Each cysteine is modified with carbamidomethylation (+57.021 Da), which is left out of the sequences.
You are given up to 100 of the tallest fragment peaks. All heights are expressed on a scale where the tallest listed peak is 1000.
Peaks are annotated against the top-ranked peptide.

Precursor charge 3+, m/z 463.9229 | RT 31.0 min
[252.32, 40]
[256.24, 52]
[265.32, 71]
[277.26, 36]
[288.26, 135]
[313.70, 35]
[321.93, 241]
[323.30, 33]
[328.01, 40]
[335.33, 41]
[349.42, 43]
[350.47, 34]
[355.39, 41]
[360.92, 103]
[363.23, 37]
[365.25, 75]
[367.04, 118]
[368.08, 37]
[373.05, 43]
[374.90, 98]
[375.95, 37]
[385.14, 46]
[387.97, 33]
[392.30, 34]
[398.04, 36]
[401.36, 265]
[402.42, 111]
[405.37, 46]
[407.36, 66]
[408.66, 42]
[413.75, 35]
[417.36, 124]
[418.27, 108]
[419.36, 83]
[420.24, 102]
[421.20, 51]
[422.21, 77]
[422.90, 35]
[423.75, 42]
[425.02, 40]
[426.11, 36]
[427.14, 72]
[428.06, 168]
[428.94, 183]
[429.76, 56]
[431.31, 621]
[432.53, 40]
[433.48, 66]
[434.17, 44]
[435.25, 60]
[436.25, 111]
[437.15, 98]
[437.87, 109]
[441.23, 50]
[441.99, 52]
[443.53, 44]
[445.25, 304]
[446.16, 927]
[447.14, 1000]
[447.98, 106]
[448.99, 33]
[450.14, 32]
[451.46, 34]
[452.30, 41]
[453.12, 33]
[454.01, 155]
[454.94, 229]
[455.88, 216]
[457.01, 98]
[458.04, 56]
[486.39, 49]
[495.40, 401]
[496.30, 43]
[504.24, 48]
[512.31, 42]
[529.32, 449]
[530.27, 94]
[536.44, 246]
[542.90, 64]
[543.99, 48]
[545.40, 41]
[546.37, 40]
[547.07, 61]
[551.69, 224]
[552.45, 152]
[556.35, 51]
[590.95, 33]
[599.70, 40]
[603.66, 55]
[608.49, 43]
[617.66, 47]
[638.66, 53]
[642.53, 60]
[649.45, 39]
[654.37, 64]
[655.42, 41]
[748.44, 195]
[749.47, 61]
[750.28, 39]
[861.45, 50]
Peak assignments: 288.26 [y(2) +IR] | 401.36 [y(3) +L] | 529.32 [y(4) +Q] | 642.53 [y(5) +L] | 321.93 [y(5)++] | 428.94 [y(7)++ +DV] | 748.44 [b(6)] | 374.90 [b(6)++] | 861.45 [b(7) +L] | 431.31 [b(7)++] | 495.40 [b(8)++ +Q] | 551.69 [b(9)++ +L] | 530.27 [y(4) isotope] | 749.47 [b(6) isotope]
Peptide: FRDDDVLQLIR
How sure: high
Precursor error: +4.1 ppm
Explained intensity: 29%
Source protein: Acetyl-CoA_carboxylase_-_putative (LINF_310038500, A0A6L0XX54)
Residues: 1967-1977
Species: Leishmania infantum
Neutral mass: 1388.747 Da
Residues the ladder does not order: F1-D4, D5-V6, I10-R11

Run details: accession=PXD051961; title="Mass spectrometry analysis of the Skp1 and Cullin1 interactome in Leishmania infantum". Origin (species): Leishmania infantum. Sample conditions: material: promastigote cells; genotype: 3xmyc-mCherry::SKP1 tagged; treatment: anti-myc pull-down, bait SKP1; extract: anti-myc immunoprecipitate, on-bead tryptic digest. Proteolytic enzyme: trypsin. The instrument was LTQ Orbitrap Velos, and the fragmentation method was CID. The fragment scans are low resolution (about ±0.5 m/z).